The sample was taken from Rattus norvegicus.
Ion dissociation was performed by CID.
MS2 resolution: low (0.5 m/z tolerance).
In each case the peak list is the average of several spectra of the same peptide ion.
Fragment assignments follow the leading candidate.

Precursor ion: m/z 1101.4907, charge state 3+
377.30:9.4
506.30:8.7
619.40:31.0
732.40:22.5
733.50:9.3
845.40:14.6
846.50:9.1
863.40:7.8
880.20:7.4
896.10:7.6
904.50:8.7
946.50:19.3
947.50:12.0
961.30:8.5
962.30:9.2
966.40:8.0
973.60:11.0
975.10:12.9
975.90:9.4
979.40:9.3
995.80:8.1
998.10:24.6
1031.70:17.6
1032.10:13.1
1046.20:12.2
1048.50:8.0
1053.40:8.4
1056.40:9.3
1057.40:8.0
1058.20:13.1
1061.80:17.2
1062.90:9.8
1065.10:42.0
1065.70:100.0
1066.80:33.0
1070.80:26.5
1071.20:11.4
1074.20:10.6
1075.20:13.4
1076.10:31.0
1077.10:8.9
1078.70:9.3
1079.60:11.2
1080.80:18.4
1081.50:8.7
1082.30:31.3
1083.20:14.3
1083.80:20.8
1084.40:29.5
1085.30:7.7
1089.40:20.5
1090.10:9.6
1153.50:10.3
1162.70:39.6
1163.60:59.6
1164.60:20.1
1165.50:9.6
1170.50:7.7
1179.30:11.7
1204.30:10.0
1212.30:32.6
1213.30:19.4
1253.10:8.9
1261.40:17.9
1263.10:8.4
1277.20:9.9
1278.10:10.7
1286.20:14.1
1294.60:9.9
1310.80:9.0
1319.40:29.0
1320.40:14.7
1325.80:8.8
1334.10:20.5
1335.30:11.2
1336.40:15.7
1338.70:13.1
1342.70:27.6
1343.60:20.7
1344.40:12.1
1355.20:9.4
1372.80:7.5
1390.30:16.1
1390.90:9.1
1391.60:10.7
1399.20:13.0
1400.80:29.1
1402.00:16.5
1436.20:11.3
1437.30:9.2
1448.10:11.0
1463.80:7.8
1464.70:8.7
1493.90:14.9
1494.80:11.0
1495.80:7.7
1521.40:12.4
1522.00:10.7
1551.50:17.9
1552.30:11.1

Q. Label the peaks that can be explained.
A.
377.30,y3+
506.30,y4+
619.40,y5+
732.40,y6+
845.40,y7+
946.50,y8+
1163.60,y10+
1294.60,y11+
975.10,y17++
1031.70,y18++
1162.70,y20++
1212.30,y21++
1319.40,y23++
1400.80,y24++
1436.20,y25++
1493.90,y26++
1551.50,y27++
880.20,b8+
979.40,b9+
904.50,b16++
1070.80,b19++
1179.30,b21++
1286.20,b23++
1342.70,b24++
1399.20,b25++
1521.40,b27++
863.40,b8-NH3+
1391.60,y12-NH3+ or y24-H2O++
733.50,y6+ iso1
846.50,y7+ iso1
947.50,y8+ iso1
1164.60,y10+ iso1

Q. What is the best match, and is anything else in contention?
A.
* NSDDAYDVVFDLHNTTSNMGC[+57.0215]TLILEDSR: 0.99

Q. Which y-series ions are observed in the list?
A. y3, y4, y5, y6, y7, y8, y10, y11, y17, y18, y20, y21, y23, y24, y25, y26 and y27.

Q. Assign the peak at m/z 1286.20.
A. Assignment for m/z 1286.20: b23++, i.e. the first 23 residues (NSDDAYDVVFDLHNTTSNMGCTL), charge 2+.

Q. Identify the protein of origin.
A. Aspartoacylase (Aspa, Q9R1T5), residues 103 to 131.

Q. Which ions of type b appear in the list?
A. b8, b9, b16, b19, b21, b23, b24, b25 and b27.